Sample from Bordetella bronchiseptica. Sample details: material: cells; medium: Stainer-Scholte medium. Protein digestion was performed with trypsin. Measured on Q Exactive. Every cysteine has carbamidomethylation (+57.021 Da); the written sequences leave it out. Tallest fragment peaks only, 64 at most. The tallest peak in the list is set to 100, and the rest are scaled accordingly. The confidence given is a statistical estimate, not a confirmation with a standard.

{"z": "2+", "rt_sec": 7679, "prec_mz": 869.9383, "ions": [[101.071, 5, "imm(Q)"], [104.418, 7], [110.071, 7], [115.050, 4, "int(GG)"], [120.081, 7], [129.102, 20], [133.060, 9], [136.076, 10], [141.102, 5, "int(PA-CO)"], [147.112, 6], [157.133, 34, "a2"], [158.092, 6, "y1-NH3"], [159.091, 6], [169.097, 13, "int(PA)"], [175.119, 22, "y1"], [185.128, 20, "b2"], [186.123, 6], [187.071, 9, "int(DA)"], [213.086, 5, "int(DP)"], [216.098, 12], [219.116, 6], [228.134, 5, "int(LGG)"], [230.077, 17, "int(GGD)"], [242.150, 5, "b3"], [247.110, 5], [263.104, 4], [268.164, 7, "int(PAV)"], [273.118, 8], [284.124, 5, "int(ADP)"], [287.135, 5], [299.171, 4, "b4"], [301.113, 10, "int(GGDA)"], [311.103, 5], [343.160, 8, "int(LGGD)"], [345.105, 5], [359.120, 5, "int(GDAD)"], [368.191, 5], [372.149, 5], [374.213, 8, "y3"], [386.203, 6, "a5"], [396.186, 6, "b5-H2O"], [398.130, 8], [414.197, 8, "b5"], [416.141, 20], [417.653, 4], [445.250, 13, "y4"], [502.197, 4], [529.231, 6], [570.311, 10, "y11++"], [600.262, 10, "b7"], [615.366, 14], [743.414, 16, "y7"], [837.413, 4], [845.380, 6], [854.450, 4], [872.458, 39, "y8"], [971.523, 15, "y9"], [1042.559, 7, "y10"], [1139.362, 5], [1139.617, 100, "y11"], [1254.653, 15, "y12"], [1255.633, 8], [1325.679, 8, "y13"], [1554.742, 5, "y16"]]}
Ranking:
- ALGGDADPAVQ(+0.98)QGLAAQR (confident, 98%)
Chemical formula: C72H119N23O27
Precursor mass error: -1.5 ppm
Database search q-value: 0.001
Protein: 5-methyltetrahydropteroyltriglutamate--homocysteine methyltransferase (metE, Q7WKM7)
Taxon: Bordetella bronchiseptica
Neutral mass: 1737.862 Da
Stretches of unproven order: A1-L2, Q12-L14, A16-Q17